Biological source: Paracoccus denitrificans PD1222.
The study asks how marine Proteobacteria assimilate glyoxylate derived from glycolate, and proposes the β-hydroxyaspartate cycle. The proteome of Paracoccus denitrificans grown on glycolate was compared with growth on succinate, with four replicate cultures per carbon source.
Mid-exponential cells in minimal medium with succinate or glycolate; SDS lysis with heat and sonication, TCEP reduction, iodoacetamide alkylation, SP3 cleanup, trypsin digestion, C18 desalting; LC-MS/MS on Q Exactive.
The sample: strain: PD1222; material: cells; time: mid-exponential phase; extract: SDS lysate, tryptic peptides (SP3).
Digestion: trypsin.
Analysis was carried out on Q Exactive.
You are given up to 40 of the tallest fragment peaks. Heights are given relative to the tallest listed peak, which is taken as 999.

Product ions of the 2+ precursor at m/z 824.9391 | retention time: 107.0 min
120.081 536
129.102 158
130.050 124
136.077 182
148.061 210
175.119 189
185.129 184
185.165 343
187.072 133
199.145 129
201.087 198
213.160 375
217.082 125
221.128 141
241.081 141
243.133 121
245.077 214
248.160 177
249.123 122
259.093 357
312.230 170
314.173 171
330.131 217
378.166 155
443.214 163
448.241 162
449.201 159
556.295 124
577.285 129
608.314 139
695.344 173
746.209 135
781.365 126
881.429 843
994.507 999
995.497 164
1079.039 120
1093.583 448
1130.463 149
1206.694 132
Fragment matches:
- y(1) +R, 175.12
- y(5), 608.31
- y(6) +S, 695.34
- y(7) +W, 881.43
- y(8) +I, 994.51
- y(9) +V, 1093.58
- b(2) +LA, 185.13
- b(3) +E, 314.17
- b(4) +E, 443.21
- b(5) +L, 556.30
- int(LV-CO), 185.17
- int(AE), 201.09
- int(LV), 213.16
- int(EE-H2O), 241.08
- int(EL), 243.13
- int(EE), 259.09
- int(AEE), 330.13
- imm F, 120.08
Possible peptides:
1. LAEELVIWSSAQFR (very strong, 99%)
PTMs: none
Calculated mass: 1647.8621 Da
Error: +1.0 ppm
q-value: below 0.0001
Taxon: Paracoccus denitrificans
Observed mass: 1647.864 Da
Residues the ladder does not order: L1-A2, S10-F13